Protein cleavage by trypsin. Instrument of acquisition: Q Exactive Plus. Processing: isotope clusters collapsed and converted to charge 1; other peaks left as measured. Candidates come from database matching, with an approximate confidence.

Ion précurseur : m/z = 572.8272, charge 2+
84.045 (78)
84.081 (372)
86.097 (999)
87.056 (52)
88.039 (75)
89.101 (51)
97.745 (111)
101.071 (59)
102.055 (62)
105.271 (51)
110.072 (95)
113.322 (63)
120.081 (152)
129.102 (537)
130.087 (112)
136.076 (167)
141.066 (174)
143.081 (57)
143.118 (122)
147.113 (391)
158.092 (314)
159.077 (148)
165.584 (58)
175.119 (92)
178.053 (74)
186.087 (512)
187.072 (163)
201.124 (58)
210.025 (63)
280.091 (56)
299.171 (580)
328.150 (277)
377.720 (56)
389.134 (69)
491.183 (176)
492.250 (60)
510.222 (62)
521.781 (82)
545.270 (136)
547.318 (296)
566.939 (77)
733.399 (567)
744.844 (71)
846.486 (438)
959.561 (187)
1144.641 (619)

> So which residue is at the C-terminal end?
Lysine, i.e. K.

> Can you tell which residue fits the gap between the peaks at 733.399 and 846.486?
Gap 113.087: leucine or isoleucine (L/I), residue mass 113.084.

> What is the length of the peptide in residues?
Number of residues: 10.

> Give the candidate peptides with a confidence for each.
NAILWASNKK - very high

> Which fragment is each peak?
m/z 84.08: K-NH3 immonium
m/z 86.10: L/I immonium
m/z 87.06: a1
m/z 129.10: y1-H2O
m/z 130.09: y1-NH3
m/z 141.07: internal-AS-H2O
m/z 147.11: y1
m/z 158.09: a2
m/z 159.08: internal-AS
m/z 186.09: b2
m/z 299.17: b3
m/z 547.32: y5
m/z 733.40: y6
m/z 846.49: y7
m/z 959.56: y8
m/z 1144.64: prec